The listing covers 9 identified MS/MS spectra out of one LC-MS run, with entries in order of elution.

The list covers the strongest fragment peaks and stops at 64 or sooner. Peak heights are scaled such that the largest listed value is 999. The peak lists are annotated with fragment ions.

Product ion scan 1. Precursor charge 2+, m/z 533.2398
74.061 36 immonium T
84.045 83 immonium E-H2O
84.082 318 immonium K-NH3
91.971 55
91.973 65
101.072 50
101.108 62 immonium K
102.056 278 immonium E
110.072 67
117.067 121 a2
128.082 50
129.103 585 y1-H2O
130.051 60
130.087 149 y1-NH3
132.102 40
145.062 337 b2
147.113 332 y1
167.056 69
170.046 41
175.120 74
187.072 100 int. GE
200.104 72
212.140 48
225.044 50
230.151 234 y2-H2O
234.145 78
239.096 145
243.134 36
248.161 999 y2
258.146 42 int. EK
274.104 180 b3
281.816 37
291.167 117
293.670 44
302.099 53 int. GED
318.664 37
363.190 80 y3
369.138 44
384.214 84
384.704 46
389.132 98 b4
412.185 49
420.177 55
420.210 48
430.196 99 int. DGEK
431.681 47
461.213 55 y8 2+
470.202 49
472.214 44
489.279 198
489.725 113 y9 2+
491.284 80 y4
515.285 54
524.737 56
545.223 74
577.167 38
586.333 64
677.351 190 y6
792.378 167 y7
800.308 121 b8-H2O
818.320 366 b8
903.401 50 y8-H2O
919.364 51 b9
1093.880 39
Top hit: SGEDGEKDTK (99%)

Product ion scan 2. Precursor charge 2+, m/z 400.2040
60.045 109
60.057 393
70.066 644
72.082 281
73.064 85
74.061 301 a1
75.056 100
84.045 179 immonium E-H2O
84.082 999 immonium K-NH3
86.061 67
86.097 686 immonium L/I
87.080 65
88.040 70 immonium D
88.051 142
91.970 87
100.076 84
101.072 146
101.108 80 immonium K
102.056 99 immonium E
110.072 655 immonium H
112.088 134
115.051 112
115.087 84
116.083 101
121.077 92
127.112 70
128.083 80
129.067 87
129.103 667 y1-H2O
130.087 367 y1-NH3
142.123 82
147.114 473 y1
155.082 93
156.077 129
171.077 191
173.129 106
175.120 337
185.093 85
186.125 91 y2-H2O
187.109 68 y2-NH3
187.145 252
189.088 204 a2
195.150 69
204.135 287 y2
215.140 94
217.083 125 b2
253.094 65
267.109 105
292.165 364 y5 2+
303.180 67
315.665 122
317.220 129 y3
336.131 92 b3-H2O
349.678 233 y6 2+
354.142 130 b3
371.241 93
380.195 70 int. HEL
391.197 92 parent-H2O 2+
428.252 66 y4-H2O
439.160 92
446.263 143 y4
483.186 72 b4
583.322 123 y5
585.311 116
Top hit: TDHELGK (99%)

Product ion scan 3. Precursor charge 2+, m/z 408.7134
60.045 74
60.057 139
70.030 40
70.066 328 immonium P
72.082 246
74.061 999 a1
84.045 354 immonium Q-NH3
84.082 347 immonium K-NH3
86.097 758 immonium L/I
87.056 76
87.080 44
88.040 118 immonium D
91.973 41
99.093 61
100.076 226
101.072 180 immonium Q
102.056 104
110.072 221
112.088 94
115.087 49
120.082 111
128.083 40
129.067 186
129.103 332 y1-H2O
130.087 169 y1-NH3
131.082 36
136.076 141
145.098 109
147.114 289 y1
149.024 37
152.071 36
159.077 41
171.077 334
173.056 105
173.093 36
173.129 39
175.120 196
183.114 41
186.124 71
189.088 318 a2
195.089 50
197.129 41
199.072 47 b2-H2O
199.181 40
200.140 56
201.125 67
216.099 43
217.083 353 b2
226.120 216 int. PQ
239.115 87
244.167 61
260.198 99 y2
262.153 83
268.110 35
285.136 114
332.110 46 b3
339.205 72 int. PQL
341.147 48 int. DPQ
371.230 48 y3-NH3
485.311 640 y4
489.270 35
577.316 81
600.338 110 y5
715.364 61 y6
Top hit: TDDPQLK (95%); else TDDPQIK (5%)

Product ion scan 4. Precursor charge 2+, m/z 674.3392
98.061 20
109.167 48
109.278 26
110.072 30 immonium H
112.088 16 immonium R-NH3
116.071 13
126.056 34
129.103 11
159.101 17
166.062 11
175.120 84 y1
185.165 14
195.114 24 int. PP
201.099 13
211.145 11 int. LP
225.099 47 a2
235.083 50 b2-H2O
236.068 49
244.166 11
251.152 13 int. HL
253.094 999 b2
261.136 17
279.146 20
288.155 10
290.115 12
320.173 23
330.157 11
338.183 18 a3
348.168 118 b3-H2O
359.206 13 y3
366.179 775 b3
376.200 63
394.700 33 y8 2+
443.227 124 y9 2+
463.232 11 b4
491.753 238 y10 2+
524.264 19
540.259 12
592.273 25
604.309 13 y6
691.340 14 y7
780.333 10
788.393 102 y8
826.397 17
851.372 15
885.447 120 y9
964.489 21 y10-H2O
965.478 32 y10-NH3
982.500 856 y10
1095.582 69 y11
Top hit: DHLPPPSSASPSR (99%)

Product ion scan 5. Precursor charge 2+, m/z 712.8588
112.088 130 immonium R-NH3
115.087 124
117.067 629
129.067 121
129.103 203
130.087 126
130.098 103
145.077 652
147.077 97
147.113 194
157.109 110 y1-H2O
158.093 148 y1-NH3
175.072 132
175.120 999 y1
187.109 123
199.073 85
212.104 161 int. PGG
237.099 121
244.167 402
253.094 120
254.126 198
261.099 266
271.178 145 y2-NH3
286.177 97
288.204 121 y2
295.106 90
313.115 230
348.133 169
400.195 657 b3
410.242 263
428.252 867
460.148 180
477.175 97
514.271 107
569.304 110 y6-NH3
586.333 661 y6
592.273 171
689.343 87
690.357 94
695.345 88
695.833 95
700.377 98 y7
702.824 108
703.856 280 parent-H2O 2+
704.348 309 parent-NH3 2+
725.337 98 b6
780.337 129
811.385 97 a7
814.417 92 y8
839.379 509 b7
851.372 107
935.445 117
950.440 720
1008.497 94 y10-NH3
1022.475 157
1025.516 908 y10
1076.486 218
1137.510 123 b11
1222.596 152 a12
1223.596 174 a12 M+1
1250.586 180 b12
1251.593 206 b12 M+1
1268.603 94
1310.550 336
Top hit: [Acetyl]-SNRPNNNPGGSLR (99%)

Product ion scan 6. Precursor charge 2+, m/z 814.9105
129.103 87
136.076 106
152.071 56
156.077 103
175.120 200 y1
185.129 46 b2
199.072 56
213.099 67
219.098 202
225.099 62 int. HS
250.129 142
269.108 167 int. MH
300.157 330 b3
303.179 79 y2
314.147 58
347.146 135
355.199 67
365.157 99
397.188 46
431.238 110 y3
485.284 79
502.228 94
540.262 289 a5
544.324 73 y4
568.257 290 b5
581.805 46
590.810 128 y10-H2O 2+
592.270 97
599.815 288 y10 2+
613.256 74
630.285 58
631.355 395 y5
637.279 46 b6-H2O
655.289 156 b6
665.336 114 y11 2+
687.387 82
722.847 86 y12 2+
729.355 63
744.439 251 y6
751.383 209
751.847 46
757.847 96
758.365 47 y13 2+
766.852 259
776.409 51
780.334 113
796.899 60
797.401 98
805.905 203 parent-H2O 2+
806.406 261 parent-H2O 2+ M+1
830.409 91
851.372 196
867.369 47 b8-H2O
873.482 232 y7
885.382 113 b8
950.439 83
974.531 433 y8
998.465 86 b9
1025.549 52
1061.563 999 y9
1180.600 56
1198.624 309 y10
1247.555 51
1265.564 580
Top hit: LADMHSTEISLQQR (99%)

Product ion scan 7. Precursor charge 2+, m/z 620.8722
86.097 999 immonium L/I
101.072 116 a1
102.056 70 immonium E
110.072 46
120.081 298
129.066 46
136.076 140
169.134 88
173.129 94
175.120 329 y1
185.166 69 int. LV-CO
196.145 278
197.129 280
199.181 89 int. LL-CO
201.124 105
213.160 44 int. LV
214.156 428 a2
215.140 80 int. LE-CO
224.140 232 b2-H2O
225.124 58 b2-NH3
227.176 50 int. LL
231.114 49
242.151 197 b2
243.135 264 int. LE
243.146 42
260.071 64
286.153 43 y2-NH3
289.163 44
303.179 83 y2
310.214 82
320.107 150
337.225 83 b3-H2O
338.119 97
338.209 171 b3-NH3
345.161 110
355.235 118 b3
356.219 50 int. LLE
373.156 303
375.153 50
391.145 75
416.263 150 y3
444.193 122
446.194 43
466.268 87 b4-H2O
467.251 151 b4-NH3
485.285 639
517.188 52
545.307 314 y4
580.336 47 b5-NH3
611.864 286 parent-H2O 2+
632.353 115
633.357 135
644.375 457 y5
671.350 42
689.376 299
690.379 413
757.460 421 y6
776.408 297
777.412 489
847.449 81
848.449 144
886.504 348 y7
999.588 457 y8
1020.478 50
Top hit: QLLELVELQR (99%)

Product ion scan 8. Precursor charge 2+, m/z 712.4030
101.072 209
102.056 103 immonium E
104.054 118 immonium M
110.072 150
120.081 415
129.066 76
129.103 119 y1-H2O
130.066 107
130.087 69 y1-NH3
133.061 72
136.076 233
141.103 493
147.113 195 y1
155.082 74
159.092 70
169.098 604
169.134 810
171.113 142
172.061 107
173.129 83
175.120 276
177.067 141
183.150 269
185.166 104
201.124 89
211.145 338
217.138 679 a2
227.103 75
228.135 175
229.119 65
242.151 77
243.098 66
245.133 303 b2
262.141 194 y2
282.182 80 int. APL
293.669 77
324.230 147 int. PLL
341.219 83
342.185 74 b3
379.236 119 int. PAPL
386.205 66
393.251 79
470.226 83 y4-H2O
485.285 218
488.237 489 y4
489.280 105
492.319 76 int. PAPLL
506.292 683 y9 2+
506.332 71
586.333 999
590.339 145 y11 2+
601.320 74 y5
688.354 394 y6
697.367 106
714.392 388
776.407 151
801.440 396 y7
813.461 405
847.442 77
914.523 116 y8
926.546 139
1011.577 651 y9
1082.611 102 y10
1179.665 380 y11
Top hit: LMPAPLLSLPEDK (99%)

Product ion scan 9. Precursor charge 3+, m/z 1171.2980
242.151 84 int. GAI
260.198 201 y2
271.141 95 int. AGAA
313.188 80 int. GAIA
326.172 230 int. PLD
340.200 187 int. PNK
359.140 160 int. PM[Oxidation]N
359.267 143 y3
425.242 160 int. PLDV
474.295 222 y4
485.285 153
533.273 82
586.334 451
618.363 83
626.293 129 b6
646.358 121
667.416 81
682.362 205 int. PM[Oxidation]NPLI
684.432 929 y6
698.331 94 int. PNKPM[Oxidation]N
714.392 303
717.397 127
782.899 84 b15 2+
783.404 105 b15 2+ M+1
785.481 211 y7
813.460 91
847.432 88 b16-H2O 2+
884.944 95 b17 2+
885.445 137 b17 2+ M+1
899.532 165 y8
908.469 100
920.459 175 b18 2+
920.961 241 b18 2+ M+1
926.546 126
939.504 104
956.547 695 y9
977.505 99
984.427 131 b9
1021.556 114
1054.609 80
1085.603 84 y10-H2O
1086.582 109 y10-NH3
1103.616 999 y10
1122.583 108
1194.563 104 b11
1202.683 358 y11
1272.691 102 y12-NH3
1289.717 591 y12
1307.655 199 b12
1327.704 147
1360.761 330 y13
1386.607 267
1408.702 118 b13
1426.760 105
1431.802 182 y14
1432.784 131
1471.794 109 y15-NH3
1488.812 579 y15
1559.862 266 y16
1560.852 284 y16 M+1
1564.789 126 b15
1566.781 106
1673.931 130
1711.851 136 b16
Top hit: GDNPNKPM[Oxidation]NPLITGVFGAIAGAASVFGNTPLDVIK (90%)

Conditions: Organism of origin: Homo sapiens. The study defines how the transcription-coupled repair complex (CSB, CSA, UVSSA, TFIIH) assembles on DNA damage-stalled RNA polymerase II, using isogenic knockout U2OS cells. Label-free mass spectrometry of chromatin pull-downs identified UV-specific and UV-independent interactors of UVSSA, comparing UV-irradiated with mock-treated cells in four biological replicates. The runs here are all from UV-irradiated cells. Conditions of this sample: strain: U2OS Flp-In/T-REx; material: cells, chromatin-enriched fraction; treatment: UV-C irradiation; dose: 20 J/m2; time: 1 h after UV; medium: DMEM with 10% fetal bovine serum. Digest: trypsin. How were the spectra acquired? On Q Exactive, using HCD.